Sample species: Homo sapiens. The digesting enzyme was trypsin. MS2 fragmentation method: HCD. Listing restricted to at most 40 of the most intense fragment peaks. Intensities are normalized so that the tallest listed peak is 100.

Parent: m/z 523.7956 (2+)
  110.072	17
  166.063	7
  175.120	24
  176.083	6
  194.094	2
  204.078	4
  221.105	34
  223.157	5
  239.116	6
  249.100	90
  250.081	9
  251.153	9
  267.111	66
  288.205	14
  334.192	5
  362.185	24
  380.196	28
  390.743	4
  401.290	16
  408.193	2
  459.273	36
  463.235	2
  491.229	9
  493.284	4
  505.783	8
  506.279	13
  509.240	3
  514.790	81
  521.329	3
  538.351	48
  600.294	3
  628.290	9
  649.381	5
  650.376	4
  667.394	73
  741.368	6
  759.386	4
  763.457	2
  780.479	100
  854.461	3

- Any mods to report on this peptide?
  No reportable modification.

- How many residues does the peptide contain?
  A total of 8 residues.

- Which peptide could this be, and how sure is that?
  EHLEHLLR
Confidence in the match: high

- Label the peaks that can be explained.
  110.072 immonium H, 175.120 y1, 223.157 HL-CO internal, 239.116 a2, 249.100 b2-H2O, 251.153 HL internal, 267.111 b2, 288.205 y2, 362.185 b3-H2O, 380.196 b3, 390.743 y6²⁺, 401.290 y3, 459.273 y7²⁺, 491.229 b4-H2O, 493.284 LEHL internal, 509.240 b4, 514.790 parent-H2O²⁺, 521.329 y4-NH3, 538.351 y4, 628.290 b5-H2O, 649.381 y5-H2O, 667.394 y5, 741.368 b6-H2O, 759.386 b6, 763.457 y6-NH3, 780.479 y6, 854.461 b7-H2O

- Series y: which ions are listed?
  y1, y2, y3, y4, y5, y6 and y7.

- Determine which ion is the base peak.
  That peak, m/z 780.479, is y6: the last 6 residues (LEHLLR), charge 1+.

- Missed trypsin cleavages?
  It has none.